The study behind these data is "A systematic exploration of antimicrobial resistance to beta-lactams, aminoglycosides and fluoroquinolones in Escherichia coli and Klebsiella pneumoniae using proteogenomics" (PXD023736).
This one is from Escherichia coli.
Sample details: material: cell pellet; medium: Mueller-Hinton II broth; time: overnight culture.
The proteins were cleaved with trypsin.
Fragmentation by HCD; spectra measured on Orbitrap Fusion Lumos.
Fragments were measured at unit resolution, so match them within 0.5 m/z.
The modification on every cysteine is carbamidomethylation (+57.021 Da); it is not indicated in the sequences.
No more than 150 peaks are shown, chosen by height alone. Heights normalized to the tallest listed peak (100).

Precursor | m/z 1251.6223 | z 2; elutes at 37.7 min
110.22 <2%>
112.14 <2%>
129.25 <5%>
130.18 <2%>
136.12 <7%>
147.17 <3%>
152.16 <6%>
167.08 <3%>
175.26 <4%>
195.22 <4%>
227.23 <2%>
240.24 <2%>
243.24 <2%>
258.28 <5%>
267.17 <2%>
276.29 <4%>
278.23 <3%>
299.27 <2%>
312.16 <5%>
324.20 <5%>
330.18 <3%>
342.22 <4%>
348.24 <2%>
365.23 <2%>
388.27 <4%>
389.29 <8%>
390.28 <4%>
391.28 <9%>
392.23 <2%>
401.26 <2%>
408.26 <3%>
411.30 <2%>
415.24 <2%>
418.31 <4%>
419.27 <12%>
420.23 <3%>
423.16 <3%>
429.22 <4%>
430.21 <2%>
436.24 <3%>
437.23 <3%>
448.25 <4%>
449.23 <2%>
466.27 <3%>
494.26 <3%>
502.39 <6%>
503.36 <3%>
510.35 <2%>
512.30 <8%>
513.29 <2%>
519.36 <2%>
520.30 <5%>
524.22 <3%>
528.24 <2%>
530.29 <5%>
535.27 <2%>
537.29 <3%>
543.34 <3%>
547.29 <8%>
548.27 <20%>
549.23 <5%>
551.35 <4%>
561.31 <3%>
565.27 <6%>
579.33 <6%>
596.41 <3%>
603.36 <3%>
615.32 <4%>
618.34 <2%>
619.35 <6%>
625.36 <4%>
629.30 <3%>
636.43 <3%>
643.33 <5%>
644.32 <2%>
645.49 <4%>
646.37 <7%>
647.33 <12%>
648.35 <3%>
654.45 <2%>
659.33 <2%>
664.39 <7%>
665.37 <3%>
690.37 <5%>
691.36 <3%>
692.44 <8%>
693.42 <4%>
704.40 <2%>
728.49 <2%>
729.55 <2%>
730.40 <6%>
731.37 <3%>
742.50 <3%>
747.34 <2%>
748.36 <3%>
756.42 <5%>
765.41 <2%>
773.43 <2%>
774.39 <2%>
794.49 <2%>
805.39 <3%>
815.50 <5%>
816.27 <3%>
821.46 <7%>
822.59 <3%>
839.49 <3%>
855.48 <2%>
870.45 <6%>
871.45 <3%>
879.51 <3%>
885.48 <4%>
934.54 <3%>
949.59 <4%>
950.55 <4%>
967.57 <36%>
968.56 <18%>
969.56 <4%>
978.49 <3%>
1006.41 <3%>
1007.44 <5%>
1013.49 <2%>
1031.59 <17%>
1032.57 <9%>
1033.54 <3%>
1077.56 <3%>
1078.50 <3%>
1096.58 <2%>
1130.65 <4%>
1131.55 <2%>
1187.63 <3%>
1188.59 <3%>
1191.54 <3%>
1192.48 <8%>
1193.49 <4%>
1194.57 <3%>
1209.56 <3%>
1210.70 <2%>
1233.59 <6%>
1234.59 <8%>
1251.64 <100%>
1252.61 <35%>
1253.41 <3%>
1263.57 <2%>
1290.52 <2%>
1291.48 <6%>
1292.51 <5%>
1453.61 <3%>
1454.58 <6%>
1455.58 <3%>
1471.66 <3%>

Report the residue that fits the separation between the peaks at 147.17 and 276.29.
The residue matching the gap of 129.12 is glutamate (E), residue mass 129.04.

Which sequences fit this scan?
QLGHEVTGSDANVYPPM[+15.9949]STLLEK
Reliability: probable
Close rivals: none

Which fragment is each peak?
y9 at 1031.59; b4-NH3 at 419.27; y9 isotope at 1032.57; y3 at 389.29; b5-H2O at 547.29; b6 at 664.39; imm(Y) at 136.12; b6-H2O at 646.37; b5 at 565.27; y4 at 502.39; b10-NH3 at 1007.44; y6 at 690.37; b4-H2O at 418.31; y2 at 276.29; y5 at 603.36; b14 at 1471.66; b14-H2O at 1453.61; b11-NH3 at 1078.50; b12-H2O at 1191.54; b4 at 436.24; b7-NH3 at 748.36; b6 isotope at 665.37; b11-H2O at 1077.56; a4 at 408.26; b12 at 1209.56; a6 at 636.43; y8 at 934.54; b10-H2O at 1006.41; b8-NH3 at 805.39; b4-NH3 isotope at 420.23; y1 at 147.17; a5 at 537.29; y22(2+) at 1187.63; y4 isotope at 503.36; b7 at 765.41; b12 isotope at 1210.70; y9-H2O at 1013.49; b7-H2O at 747.34; imm(H) at 110.22; y12(2+) at 704.40; a8 at 794.49; b3 at 299.27

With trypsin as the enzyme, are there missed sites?
No, none.